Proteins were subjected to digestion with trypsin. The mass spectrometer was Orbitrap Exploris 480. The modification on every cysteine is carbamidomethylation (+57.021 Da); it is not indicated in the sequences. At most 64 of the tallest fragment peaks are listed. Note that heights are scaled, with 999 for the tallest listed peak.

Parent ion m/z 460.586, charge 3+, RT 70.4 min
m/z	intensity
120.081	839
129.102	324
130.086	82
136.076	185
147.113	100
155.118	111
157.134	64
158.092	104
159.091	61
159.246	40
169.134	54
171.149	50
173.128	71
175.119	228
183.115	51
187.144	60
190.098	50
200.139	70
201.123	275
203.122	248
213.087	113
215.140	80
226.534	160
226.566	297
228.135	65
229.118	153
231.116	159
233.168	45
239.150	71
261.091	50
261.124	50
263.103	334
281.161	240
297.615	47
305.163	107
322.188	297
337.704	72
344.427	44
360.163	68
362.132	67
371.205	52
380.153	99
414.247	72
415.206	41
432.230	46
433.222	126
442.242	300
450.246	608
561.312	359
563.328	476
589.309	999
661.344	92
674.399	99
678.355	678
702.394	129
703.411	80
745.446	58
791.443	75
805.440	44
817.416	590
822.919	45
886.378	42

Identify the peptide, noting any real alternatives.
VRDAFLDIQFR
Est. probability: 99%

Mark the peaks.
- 589.309: b5
- 120.081: b2-17^2+
- 678.355: y5
- 450.246: y3
- 817.416: b7
- 563.328: y4
- 561.312: a5
- 442.242: b4
- 322.188: y2
- 201.123: int(LD-28)
- 175.119: y1
- 229.118: int(LD)
- 702.394: b6
- 433.222: y3-17
- 305.163: y2-17
- 158.092: y1-17
- 674.399: a6
- 791.443: y6
- 414.247: a4
- 239.150: b2-17
- 371.205: b3